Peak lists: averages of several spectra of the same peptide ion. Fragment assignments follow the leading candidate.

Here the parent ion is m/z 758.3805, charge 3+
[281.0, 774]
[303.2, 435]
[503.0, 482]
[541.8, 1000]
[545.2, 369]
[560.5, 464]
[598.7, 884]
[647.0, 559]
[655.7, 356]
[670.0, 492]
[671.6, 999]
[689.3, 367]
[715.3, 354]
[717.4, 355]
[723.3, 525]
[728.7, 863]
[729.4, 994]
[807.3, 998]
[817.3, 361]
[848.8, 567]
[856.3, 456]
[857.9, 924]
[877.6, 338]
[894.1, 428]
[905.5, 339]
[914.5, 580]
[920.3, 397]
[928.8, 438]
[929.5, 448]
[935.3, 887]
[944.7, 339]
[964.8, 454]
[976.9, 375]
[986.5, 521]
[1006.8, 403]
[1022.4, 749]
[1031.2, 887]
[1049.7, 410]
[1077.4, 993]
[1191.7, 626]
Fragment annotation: y_2 +QR at 303.2, y_4 +EI at 545.2, y_6 +DM[+15.9949] at 807.3, y_7 +Q at 935.3, y_9^2 +NF at 598.7, y_10^2 +L at 655.7, y_11^2 +F at 728.7, y_16^2 at 1031.2, b_5 at 560.5, b_6 +E at 689.3, b_7 +Q at 817.3, b_10 +FLN at 1191.7, b_11^2 +F at 670.0, b_15^2 at 929.5
Call: IVSFIEQFLNFQDM[+15.9949]EIQR
Est. probability: 99%
Mods: oxidation on M14; Matched intensity: 36%; Bonds covered: 12 of 17; From protein: AP-3 complex subunit delta (apl5, Q9UTL8); Organism: Schizosaccharomyces pombe; Order not fixed by the main ion series: I1-V2, S3-I5, D13-M14, Q17-R18

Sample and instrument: The analysed material came from Schizosaccharomyces pombe. The fragments were produced by CID. Expect fragment mass errors of up to 0.5 m/z.